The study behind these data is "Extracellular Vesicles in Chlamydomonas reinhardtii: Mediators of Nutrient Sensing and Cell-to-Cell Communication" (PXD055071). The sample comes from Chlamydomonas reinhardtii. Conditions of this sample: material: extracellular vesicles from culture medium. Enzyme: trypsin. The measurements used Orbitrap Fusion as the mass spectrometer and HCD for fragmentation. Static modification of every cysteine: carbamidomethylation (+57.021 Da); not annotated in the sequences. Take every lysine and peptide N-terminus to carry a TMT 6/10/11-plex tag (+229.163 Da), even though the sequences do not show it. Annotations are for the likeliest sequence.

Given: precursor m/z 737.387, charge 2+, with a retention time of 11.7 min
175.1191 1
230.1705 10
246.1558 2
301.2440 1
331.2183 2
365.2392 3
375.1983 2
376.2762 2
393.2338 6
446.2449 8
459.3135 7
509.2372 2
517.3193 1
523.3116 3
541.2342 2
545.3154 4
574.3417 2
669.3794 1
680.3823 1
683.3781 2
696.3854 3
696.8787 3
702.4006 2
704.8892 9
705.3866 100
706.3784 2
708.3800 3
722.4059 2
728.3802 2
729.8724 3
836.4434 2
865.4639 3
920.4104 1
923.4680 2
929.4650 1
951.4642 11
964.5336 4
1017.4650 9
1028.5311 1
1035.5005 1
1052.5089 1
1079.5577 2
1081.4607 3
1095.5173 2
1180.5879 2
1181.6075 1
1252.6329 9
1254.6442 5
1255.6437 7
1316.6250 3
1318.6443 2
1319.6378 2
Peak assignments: 230.17 is cleaved tag, 331.22 is b(1), 376.28 is y(1), 446.24 is b(2), 459.31 is y(2)-CH4SO, 517.32 is a(3), 523.31 is y(2), 545.32 is b(3), 574.34 is y(3)-CH4SO, 680.38 is a(4), 702.40 is y(4)-CH4SO, 705.39 is p-CH4SO++, 708.38 is b(4), 728.38 is p-H2O++, 836.44 is b(5), 865.46 is y(5)-CH4SO, 923.47 is a(6), 929.47 is y(5), 951.46 is b(6), 964.53 is y(6)-CH4SO, 1028.53 is y(6), 1079.56 is y(7)-CH4SO
Match: TDVYQDM[Oxidation]K - 0.99
Modified residues: oxidation on M7 | Calculated monoisotopic mass: 1472.7587 Da | Backbone bonds with an ion: 7 of 7 | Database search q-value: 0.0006 | Protein: Phosphoinositide phospholipase C (plc, I6PEB9) | Taxon: Chlamydomonas reinhardtii | Precursor neutral mass: 1472.759 Da